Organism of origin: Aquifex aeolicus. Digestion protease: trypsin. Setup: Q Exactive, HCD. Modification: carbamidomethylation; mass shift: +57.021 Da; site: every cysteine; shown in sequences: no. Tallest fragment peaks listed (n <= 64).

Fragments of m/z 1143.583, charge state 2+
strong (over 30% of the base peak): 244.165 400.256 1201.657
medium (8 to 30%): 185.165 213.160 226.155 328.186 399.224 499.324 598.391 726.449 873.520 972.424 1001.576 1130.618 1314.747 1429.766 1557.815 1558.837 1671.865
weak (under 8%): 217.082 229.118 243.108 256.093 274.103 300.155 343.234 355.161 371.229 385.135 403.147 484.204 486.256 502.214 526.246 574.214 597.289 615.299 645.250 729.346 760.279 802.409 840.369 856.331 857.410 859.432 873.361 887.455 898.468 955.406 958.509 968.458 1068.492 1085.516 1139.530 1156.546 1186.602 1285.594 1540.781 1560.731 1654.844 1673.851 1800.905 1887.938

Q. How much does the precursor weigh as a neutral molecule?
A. Mass (neutral) 2285.151 Da, computed as (m/z − 1.00728) × 2.

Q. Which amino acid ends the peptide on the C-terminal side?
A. It is lysine (K).

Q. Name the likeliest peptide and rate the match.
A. VIDASENQDLAEQFQVVGVPK
Chance of being right: 99%

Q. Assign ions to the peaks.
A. 244.165 y2; 400.256 y4; 1201.657 y11; 1130.618 y10; 328.186 b3; 499.324 y5; 1429.766 y13; 1671.865 y15; 185.165 a2; 873.520 y8; 1314.747 y12; 1001.576 y9; 598.391 y6; 226.155 y2-H2O; 726.449 y7; 399.224 b4; 972.424 b9; 213.160 b2; 1557.815 y14; 1887.938 y17; 1800.905 y16; 486.256 b5; 256.093 int. DAS-H2O; 840.369 b8-NH3; 955.406 b9-NH3; 1085.516 b10; 597.289 b6-H2O; 729.346 b7; 343.234 y3; 300.155 int. IDA; 615.299 b6; 274.103 int. DAS; 1156.546 b11; 403.147 int. DASE; 1285.594 b12; 1654.844 y15-NH3; 1560.731 b14; 217.082 int. SE; 229.118 int. ID; 1068.492 b10-NH3; 1139.530 b11-NH3; 371.229 a4; 243.108 int. NQ

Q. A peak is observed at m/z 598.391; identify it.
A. Ion: y6. m/z: 598.391. Corresponds to the last 6 residues (VVGVPK), charge 1+.

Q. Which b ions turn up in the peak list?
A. b2, b3, b4, b5, b6, b7, b9, b10, b11, b12 and b14.

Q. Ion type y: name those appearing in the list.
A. y2, y3, y4, y5, y6, y7, y8, y9, y10, y11, y12, y13, y14, y15, y16 and y17.